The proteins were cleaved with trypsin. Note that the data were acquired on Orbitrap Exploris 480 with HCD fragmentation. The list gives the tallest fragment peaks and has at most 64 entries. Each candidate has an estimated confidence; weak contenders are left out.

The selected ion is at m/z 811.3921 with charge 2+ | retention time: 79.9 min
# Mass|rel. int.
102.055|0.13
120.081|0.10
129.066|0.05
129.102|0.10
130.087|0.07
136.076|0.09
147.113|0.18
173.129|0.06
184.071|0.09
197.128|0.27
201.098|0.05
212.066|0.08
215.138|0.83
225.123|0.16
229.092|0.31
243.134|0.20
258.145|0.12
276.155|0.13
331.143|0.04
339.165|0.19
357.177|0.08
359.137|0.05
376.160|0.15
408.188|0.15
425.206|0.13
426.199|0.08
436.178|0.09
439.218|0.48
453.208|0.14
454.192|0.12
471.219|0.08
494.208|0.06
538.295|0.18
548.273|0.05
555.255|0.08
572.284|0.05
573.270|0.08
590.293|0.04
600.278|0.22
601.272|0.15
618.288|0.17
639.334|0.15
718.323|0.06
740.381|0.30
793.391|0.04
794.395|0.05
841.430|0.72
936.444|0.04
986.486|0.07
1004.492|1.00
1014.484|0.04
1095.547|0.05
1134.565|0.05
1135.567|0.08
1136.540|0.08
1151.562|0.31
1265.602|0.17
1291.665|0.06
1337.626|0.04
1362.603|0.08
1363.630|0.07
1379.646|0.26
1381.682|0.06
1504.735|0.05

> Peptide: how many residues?
The peptide has 13 residues.

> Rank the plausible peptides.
{"EINNFYTTTVYEK": "99%"}

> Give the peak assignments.
102.055 (a(1)); 120.081 (F immonium); 129.102 (y(1)-H2O); 130.087 (y(1)-NH3); 136.076 (Y immonium); 147.113 (y(1)); 201.098 (internal NN-CO); 215.138 (a(2)); 225.123 (b(2)-H2O); 229.092 (internal NN); 243.134 (b(2)); 258.145 (y(2)-H2O); 276.155 (y(2)); 339.165 (b(3)-H2O); 357.177 (b(3)); 376.160 (internal NNF); 439.218 (y(3)); 453.208 (b(4)-H2O); 454.192 (b(4)-NH3); 471.219 (b(4)); 590.293 (a(5)); 600.278 (b(5)-H2O); 618.288 (b(5)); 639.334 (y(5)); 740.381 (y(6)); 841.430 (y(7)); 986.486 (y(8)-H2O); 1004.492 (y(8)); 1151.562 (y(9)); 1265.602 (y(10)); 1379.646 (y(11))

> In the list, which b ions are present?
b2, b3, b4 and b5.

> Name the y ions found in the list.
y1, y2, y3, y5, y6, y7, y8, y9, y10 and y11.

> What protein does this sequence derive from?
Aminopeptidase N (pepN, Q1MJB9, Rhizobium johnstonii), residues 378 to 390 (shared; other genes: 10).